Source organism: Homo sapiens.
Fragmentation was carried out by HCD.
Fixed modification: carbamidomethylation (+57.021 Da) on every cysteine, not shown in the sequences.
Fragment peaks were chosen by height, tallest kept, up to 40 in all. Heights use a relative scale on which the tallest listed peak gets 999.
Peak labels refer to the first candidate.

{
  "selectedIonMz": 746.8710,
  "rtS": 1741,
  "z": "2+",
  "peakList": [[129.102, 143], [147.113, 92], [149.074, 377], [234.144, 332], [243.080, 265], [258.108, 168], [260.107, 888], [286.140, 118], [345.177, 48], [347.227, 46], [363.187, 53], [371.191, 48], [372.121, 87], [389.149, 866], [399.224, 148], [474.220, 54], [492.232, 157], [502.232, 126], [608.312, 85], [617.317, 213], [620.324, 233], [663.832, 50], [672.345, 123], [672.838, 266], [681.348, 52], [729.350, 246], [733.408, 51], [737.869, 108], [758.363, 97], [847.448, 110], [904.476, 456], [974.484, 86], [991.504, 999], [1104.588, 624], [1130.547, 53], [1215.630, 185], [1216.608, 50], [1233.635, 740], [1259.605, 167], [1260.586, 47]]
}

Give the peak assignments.
m/z 147.113: y1 +K
m/z 234.144: y2 +S
m/z 363.187: y3 +E
m/z 492.232: y4 +E
m/z 620.324: y5 +K
m/z 733.408: y6 +I
m/z 847.448: y7 +N
m/z 904.476: y8 +G
m/z 991.504: y9 +S
m/z 1104.588: y10 +L
m/z 1233.635: y11 +E
m/z 617.317: y11 2+
m/z 681.348: y12 2+ +Q
m/z 260.107: b2 +MQ
m/z 389.149: b3 +E
m/z 502.232: b4 +L
m/z 1130.547: b10
m/z 129.102: y1-H2O
m/z 345.177: y3-H2O
m/z 474.220: y4-H2O
m/z 974.484: y9-NH3
m/z 1215.630: y11-H2O
m/z 1216.608: y11-NH3
m/z 608.312: y11-H2O 2+
m/z 672.345: y12-H2O 2+
m/z 672.838: y12-NH3 2+
m/z 243.080: b2-NH3
m/z 372.121: b3-NH3
m/z 737.869: precursor-H2O 2+
m/z 258.108: int. QE
m/z 371.191: int. QEL

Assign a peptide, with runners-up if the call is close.
1. MQELSGNIKEESK, 99%